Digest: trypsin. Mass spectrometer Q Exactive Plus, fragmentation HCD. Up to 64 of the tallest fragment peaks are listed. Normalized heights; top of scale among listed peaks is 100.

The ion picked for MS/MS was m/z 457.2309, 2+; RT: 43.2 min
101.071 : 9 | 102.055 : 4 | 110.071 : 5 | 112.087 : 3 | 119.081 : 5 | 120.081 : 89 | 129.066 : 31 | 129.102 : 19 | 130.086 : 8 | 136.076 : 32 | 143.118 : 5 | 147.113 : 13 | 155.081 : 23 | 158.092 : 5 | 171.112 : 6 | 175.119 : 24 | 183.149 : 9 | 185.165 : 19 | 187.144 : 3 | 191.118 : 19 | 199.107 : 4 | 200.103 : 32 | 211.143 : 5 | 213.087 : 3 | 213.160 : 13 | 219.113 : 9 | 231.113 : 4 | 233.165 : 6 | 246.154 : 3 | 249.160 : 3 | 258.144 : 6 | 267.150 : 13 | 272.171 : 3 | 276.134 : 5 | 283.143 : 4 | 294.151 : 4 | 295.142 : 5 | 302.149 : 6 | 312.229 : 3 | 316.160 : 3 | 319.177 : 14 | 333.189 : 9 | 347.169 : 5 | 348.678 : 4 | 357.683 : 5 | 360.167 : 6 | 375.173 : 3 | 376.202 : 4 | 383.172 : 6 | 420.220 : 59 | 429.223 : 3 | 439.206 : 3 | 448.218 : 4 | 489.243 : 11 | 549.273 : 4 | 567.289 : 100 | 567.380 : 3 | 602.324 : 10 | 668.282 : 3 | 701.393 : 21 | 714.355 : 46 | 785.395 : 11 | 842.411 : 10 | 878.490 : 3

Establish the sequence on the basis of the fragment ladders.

Neutral mass 912.447 Da (precursor m/z 457.2309, 2+).

Here is the y series, read from the C-terminus and starting from water plus a proton (19.018):
y1 175.119: +156.101 = R
y2 246.154: +71.035 = A
y3 333.189: +87.035 = S
y4 420.220: +87.031 = S
y5 567.289: +147.069 = F
y6 714.355: +147.066 = F
y7 785.395: +71.040 = A
y8 842.411: +57.016 = G
Gap from the last y ion to MH+: 71.04 = A

From a start of one proton (1.007), the b ions read from the N-terminal end:
b ion 129.066: +128.059 = a gap (could be Q, or A + G, in either order)
b ion 200.103: +71.037 = A
b ion 347.169: +147.066 = F

The assignment is AGAFFSSAR, and calculation gives its mass as 912.445 Da.

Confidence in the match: very strong
Peak identities: 175.119 is y1+, 246.154 is y2+, 333.189 is y3+, 420.220 is y4+, 567.289 is y5+, 714.355 is y6+, 357.683 is y6++, 785.395 is y7+, 842.411 is y8+, 129.066 is b2+, 200.103 is b3+, 347.169 is b4+, 158.092 is y1-NH3+, 316.160 is y3-NH3+, 549.273 is y5-H2O+, 348.678 is y6-H2O++, 101.071 is a2+, 319.177 is a4+, 191.118 is internal-AF-CO, 219.113 is internal-AF, 267.150 is internal-FF-CO, 276.134 is internal-GAF, 295.142 is internal-FF, 112.087 is Imm-R-NH3, 120.081 is Imm-F